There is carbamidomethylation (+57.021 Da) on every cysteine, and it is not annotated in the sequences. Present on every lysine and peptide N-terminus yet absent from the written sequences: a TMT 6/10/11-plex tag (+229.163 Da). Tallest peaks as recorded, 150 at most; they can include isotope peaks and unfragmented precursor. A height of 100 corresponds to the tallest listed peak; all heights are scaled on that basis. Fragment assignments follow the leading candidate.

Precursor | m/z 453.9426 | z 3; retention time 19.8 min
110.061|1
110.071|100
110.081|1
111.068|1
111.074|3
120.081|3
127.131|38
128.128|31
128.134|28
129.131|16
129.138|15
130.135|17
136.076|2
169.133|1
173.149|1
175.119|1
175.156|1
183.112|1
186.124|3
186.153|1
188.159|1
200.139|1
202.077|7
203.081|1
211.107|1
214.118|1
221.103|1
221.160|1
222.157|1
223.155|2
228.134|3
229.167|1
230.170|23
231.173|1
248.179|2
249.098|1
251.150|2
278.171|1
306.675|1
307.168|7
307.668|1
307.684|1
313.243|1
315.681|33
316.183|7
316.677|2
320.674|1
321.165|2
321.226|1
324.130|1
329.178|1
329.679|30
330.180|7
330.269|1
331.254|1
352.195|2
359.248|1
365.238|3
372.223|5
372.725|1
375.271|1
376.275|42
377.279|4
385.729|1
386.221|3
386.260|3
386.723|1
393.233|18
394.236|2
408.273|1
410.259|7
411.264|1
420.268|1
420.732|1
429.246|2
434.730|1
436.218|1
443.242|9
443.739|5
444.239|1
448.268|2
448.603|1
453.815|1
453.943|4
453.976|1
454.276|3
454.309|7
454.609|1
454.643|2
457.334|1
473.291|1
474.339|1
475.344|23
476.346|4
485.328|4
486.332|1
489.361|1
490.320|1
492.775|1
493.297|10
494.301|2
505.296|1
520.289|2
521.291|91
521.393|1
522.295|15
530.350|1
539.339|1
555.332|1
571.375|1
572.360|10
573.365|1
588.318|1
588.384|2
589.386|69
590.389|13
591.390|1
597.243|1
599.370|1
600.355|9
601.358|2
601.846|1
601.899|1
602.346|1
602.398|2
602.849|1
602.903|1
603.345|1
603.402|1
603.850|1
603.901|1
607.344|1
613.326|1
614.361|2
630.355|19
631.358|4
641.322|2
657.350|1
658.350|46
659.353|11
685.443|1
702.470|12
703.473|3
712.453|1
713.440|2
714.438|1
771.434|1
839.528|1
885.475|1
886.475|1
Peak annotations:
y1 +K 376.275
y2 +V 475.344
y3 +N 589.386
y4 +I 702.470
y5 +H 839.528
y5^2 420.268
b1 +Y 393.233
b2 +Q 521.291
b3 +H 658.350
b3^2 329.679
b4 +I 771.434
b4^2 386.221
b5 +N 885.475
b5^2 443.242
b6^2 +V 492.775
y1-NH3 359.248
y2-H2O 457.334
y3-H2O 571.375
y3-NH3 572.360
y4-NH3 685.443
b3-NH3 641.322
b3-H2O^2 320.674
b3-NH3^2 321.165
b5-NH3^2 434.730
a1 365.238
a2 493.297
a3 630.355
prec-NH3^3 448.268
prec^3 453.943
internal NV-CO 186.124
internal IN-CO 200.139
internal NV 214.118
internal HI-CO 223.155
internal IN 228.134
internal HI 251.150
H immonium 110.071
Y immonium 136.076
cleaved tag 230.170
tag reporter 127.131
tag reporter 128.128
tag reporter 128.134
tag reporter 129.131
tag reporter 129.138
tag reporter 130.135
H immonium+i 111.074
cleaved tag+i 231.173
b3^2+i 330.180
y1+i 377.279
b4^2+i 386.723
b1+i 394.236
prec-NH3^3+i 448.603
prec^3+i 454.276
prec^3+2i 454.609
y2+i 476.346
a2+i 494.301
b2+i 522.295
y3-NH3+i 573.365
y3+i 590.389
y3+2i 591.390
a3+i 631.358
b3+i 659.353
y4+i 703.473
b5+i 886.475
Shortlist:
* YQHINVK - high, 99%
Chemical formula: C57[13C]8H104N14[15N]2O15
Matched intensity: 82%
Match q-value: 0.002
From protein: TonB-dependent receptor (EU348_09340, A0A411DM63)
Location: 439-445
Observed mass: 1358.806 Da
Residues the ladder does not order: none

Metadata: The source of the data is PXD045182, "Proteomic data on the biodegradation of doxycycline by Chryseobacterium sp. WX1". The sample derives from Chryseobacterium sp. P567. Conditions of this sample: strain: WX1; material: cells; time: 24 h; medium: doxycycline degradation medium. The protease used was trypsin. Instrument: Orbitrap Exploris 480 (fragmentation by HCD).